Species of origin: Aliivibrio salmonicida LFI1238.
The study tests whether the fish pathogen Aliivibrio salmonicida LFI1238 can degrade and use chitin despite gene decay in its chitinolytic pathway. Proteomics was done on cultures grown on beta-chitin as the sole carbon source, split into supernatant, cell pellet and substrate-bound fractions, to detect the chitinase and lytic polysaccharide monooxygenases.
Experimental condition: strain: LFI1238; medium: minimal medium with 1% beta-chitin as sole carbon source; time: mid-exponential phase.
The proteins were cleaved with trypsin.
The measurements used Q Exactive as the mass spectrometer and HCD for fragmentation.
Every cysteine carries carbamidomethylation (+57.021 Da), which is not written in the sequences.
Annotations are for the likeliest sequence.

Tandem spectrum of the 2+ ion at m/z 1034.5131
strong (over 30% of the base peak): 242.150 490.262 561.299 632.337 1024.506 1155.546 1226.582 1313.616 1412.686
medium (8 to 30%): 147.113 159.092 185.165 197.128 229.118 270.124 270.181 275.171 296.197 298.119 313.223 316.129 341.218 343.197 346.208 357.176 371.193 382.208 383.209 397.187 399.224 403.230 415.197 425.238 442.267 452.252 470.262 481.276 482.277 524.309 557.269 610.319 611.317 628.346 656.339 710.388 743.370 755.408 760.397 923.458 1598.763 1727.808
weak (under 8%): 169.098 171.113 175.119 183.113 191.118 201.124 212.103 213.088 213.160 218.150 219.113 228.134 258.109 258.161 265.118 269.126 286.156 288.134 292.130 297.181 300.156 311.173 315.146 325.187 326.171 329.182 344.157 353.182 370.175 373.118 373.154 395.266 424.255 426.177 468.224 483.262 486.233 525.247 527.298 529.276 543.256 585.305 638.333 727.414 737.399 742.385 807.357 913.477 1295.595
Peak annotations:
  147.11 y1 +K
  218.15 y2 +A
  275.17 y3 +G
  346.21 y4 +A
  403.23 y5 +G
  490.26 y6 +S
  561.30 y7 +A
  632.34 y8 +A
  760.40 y9 +Q
  923.46 y10 +Y
  1024.51 y11 +T
  1155.55 y12 +M
  1226.58 y13 +A
  1313.62 y14 +S
  1412.69 y15 +V
  1598.76 y16 +W
  1727.81 y17 +E
  242.15 b3 +AGL
  341.22 b4 +V
  470.26 b5 +E
  656.34 b6 +W
  755.41 b7 +V
  913.48 b9 +SA
  201.12 y2-NH3
  329.18 y4-NH3
  742.39 y9-H2O
  743.37 y9-NH3
  1295.60 y14-H2O
  452.25 b5-H2O
  638.33 b6-H2O
  737.40 b7-H2O
  313.22 a4
  442.27 a5
  628.35 a6
  727.41 a7
  171.11 internal-GL
  185.17 internal-LV-CO
  213.16 internal-LV
  229.12 internal-VE
  258.16 internal-WV-CO
  265.12 internal-TY
  270.18 internal-GLV
  286.16 internal-WV
  288.13 internal-EW-CO
  292.13 internal-YQ
  298.12 internal-EW-H2O
  316.13 internal-EW
  397.19 internal-VEW-H2O
  399.22 internal-GLVE
  415.20 internal-VEW
  159.09 immonium W
Peptide matches:
1) AGLVEWVSAMTYQAASGAGAK (99%)
Molecular formula: C91H142N24O29S | Theoretical neutral mass: 2067.0095 Da | Precursor error: +1.0 ppm | Cleavages seen: 18 of 20 | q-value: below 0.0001 | Protein: Aspartate-semialdehyde dehydrogenase (asd, B6EIH6) | Residues: 149-169